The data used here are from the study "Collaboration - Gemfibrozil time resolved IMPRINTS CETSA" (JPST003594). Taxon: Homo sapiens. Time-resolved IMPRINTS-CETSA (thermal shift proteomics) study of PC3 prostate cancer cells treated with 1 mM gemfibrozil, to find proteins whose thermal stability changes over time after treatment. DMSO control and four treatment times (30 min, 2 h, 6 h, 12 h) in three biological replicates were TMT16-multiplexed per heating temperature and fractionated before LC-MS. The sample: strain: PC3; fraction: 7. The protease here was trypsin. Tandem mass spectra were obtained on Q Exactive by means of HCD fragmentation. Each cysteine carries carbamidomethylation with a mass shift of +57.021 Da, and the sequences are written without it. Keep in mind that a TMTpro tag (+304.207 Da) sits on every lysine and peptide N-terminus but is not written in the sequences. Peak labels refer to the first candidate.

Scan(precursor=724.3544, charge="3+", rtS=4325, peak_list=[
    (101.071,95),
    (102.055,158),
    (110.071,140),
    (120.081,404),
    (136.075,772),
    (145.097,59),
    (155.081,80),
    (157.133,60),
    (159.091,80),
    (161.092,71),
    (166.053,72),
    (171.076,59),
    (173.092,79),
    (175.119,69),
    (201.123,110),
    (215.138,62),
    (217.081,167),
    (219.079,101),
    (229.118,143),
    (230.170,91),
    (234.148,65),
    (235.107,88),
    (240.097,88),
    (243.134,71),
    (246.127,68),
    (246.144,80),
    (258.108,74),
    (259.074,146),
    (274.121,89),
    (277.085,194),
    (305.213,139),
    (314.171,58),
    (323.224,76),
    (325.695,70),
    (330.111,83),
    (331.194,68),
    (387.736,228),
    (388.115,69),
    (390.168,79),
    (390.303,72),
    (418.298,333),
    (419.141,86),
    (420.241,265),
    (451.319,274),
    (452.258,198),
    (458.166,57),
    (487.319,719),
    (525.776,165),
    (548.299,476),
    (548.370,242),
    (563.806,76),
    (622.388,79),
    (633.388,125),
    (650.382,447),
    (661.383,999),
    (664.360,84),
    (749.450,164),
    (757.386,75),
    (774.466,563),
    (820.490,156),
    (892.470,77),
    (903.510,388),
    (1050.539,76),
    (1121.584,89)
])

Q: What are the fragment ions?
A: y2 +LN 246.144 | b1 +D 420.241 | b2 +Q 548.299 | b3 +I 661.383 | b4 +I 774.466 | b5 +E 903.510 | b6 +M[Oxidation] 1050.539 | b7 +A 1121.584 | y2-17 229.118 | a3 633.388 | internal IEM[Oxidation] 390.168 | internal TDSD 419.141 | immonium Q 101.071 | immonium E 102.055 | intact tag 305.213

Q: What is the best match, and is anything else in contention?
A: DQIIEM[Oxidation]ACLITDSDLN
Certainty: near certain, 99%

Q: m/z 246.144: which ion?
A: The ion at m/z 246.144 is y2, corresponding to the last 2 residues (LN), charge 1+.

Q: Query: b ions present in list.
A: b1, b2, b3, b4, b5, b6 and b7.

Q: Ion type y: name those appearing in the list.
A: y2.